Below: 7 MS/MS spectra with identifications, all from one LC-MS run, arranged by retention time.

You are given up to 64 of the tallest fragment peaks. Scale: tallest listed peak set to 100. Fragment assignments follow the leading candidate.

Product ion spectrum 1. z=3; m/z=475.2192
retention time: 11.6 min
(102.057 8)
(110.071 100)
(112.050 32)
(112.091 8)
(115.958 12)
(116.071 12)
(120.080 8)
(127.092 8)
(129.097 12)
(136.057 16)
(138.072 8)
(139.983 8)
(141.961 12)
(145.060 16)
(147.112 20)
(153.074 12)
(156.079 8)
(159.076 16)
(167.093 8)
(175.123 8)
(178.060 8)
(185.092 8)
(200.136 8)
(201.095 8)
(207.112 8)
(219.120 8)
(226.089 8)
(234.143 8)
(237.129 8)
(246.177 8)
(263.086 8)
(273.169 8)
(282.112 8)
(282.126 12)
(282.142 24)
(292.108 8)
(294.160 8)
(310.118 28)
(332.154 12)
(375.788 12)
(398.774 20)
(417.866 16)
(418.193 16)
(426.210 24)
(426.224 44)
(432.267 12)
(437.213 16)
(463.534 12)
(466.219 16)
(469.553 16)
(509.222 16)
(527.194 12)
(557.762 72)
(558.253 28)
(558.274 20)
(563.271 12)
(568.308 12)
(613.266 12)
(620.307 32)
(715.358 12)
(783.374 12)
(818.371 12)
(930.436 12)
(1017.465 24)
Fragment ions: 426.224 is y4 | 563.271 is y5 | 282.142 is y5(2+) | 620.307 is y6 | 783.374 is y7 | 930.436 is y8 | 1017.465 is y9 | 557.762 is y10(2+) | 417.866 is y11(3+) | 310.118 is b3 | 292.108 is b3-18 | 145.060 is a2 | 110.071 is imm(H) | 120.080 is imm(F)
First choice: DGHPSFYGHGGHR
Assignment confidence: secure
Alternative assignments: none
Formula: C62H82N22O18 | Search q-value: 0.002

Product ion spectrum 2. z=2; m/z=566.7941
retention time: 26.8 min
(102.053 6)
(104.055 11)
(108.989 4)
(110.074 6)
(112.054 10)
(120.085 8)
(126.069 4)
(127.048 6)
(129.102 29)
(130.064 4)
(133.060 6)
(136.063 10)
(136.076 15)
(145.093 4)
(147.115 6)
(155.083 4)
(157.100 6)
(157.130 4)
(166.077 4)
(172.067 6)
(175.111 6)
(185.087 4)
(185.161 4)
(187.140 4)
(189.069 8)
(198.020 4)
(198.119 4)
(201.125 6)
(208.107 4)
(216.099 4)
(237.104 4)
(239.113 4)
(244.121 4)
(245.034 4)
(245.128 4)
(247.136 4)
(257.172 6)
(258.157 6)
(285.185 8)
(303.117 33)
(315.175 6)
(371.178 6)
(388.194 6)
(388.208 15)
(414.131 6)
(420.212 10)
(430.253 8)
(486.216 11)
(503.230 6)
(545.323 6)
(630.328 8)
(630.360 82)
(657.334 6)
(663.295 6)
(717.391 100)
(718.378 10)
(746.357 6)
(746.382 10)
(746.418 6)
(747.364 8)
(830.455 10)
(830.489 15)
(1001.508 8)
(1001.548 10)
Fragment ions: 420.212 is y4 | 630.360 is y6 | 717.391 is y7 | 830.489 is y8 | 1001.548 is y10 | 189.069 is b2 | 303.117 is b3 | 503.230 is b5 | 245.128 is y2-17 | 201.125 is internal IS | 104.055 is imm(M)
First choice: MGNISPLTGSR
Assignment confidence: secure
Alternative assignments: none
Formula: C46H81N15O16S | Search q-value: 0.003

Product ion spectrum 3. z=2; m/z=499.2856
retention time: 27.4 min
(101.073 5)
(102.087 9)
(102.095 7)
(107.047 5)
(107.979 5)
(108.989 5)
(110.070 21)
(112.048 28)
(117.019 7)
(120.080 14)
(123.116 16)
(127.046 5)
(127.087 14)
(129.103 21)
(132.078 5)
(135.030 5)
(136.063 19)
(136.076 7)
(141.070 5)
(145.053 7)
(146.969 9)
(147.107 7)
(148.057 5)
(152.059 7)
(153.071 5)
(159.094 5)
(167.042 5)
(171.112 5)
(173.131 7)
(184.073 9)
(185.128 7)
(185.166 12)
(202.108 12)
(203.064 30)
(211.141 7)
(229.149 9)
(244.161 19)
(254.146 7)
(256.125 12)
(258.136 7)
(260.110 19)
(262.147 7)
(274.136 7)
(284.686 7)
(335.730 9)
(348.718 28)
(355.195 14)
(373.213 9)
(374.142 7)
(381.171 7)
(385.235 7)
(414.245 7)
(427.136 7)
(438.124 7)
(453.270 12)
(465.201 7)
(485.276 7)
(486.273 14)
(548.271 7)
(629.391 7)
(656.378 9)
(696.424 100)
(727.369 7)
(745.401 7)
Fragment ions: 244.161 is y2 | 373.213 is y3 | 696.424 is y6 | 348.718 is y6(2+) | 203.064 is b2 | 129.103 is y1-18 | 355.195 is y3-18 | 381.171 is b4-18 | 274.136 is a3 | 453.270 is internal PIIE
First choice: SDVPIIEPK
Assignment confidence: probable
Alternative assignments: none
Formula: C45H76N10O15 | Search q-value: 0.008

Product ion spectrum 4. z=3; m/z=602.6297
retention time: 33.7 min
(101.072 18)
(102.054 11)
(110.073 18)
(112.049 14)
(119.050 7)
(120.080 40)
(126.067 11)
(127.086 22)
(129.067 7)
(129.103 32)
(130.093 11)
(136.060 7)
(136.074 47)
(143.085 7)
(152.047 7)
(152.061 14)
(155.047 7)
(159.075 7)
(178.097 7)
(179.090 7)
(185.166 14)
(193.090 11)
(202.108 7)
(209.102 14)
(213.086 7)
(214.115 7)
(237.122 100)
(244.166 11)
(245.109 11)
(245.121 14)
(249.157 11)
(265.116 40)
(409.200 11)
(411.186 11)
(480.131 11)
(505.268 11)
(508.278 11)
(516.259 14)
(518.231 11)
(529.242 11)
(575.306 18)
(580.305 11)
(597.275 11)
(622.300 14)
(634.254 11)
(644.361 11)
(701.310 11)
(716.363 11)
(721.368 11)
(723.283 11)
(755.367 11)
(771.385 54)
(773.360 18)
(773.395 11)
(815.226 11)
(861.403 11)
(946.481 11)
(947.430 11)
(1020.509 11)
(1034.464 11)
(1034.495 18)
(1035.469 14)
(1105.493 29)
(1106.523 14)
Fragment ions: 716.363 is y6 | 773.395 is y7 | 947.430 is y9 | 1034.464 is y10 | 771.385 is y15(2+) | 265.116 is b2 | 946.481 is b9 | 129.103 is y1-18 | 755.367 is y7-18 | 237.122 is a2 | 110.073 is imm(H) | 120.080 is imm(F) | 136.074 is imm(Y)
First choice: TYVLSHASSSGTSSFFK
Assignment confidence: probable
Alternative assignments: none
Formula: C81H120N20O27 | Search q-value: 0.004

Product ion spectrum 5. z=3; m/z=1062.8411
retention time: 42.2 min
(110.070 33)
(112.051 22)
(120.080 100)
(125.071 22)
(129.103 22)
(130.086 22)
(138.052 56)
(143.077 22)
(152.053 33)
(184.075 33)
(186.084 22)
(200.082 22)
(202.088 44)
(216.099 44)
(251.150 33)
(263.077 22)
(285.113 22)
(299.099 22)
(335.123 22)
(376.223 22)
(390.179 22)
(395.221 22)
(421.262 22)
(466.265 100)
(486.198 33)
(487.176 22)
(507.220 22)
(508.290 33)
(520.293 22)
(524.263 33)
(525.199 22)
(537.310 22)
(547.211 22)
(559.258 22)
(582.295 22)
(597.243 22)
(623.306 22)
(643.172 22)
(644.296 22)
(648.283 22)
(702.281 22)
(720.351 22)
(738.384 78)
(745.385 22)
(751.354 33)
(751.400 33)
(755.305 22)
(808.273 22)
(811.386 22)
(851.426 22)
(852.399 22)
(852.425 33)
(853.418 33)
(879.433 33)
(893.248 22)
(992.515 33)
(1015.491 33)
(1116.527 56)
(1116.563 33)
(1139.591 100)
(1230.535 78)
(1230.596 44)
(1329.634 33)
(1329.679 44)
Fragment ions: 466.265 is y4 | 537.310 is y5 | 738.384 is y7 | 852.425 is y8 | 1015.491 is y9 | 1116.527 is y10 | 1230.596 is y11 | 1329.634 is y12 | 421.262 is b4 | 508.290 is b5 | 623.306 is b6 | 879.433 is b8 | 992.515 is b9 | 1139.591 is b10 | 129.103 is y1-18 | 130.086 is y1-17 | 720.351 is y13-18(2+) | 110.070 is imm(H) | 120.080 is imm(F)
First choice: GLLHSDQQLFSGGSTNSQVNTYNSNAATFK
Assignment confidence: probable
Alternative assignments: none
Formula: C136H208N40O49 | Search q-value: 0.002

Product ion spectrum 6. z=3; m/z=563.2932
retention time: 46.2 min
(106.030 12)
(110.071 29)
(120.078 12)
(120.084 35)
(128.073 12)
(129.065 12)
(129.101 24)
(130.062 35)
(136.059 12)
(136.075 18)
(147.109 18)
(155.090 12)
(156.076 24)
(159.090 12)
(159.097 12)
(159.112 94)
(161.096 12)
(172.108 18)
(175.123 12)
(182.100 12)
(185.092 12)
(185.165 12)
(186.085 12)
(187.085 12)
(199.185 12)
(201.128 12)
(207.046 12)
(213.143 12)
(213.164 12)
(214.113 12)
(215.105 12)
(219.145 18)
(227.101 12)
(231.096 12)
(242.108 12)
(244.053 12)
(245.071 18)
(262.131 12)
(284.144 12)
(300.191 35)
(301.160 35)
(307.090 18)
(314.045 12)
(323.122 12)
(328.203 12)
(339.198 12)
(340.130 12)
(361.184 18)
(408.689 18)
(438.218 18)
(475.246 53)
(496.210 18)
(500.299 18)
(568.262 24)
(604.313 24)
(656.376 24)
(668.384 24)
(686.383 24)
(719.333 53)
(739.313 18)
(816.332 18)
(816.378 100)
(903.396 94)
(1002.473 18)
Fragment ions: 475.246 is y5 | 719.333 is y7 | 816.378 is y8 | 408.689 is y8(2+) | 903.396 is y9 | 1002.473 is y10 | 300.191 is b3 | 500.299 is b5 | 686.383 is b6 | 129.101 is y1-18 | 668.384 is b6-18 | 159.112 is a2 | 159.090 is imm(W)
First choice: SVIISWVSPDEPGSSK
Assignment confidence: probable
Alternative assignments: none
Formula: C75H118N18O26 | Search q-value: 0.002

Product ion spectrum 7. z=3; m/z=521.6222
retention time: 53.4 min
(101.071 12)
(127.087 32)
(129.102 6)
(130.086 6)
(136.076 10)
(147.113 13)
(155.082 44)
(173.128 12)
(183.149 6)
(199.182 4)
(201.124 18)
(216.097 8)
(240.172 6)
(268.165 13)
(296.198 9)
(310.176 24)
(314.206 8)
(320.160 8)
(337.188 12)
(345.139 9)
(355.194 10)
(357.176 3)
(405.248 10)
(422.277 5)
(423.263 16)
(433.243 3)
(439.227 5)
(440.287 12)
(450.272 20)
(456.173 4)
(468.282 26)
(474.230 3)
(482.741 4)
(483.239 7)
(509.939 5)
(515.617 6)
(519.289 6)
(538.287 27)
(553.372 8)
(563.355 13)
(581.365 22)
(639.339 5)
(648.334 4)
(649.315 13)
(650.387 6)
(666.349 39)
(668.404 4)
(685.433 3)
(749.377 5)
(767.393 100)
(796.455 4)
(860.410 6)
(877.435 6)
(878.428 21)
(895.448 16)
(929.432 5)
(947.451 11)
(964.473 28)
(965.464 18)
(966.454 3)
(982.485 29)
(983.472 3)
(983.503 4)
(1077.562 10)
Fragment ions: 147.113 is y1 | 310.176 is y2 | 423.263 is y3 | 538.287 is y4 | 666.349 is y5 | 767.393 is y6 | 895.448 is y7 | 982.485 is y8 | 155.082 is b2 | 268.165 is b3 | 355.194 is b4 | 468.282 is b5 | 581.365 is b6 | 668.404 is b7 | 796.455 is b8 | 129.102 is y1-18 | 130.086 is y1-17 | 405.248 is y3-18 | 649.315 is y5-17 | 749.377 is y6-18 | 877.435 is y7-18 | 878.428 is y7-17 | 439.227 is y7-18(2+) | 964.473 is y8-18 | 965.464 is y8-17 | 482.741 is y8-18(2+) | 1077.562 is y9-18 | 639.339 is y11-18(2+) | 337.188 is b4-18 | 450.272 is b5-18 | 563.355 is b6-18 | 650.387 is b7-18 | 127.087 is a2 | 240.172 is a3 | 440.287 is a5 | 553.372 is a6 | 515.617 is precursor-18(3+) | 173.128 is internal LS-28 | 201.124 is internal LS | 216.097 is internal SQ | 296.198 is internal LSL-18 | 314.206 is internal LSL | 345.139 is internal TQD | 357.176 is internal QDL | 101.071 is imm(Q) | 136.076 is imm(Y)
First choice: GPLSLLSQTQDLYK
Assignment confidence: secure
Alternative assignments: none
Formula: C70H115N17O23 | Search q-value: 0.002

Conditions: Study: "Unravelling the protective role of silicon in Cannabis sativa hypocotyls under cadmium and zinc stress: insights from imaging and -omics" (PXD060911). Organism(s): Cannabis sativa. Sample details: material: hypocotyl; treatment: control. Proteolysis was carried out with trypsin. Instrument = TripleTOF 6600; fragmentation = CID.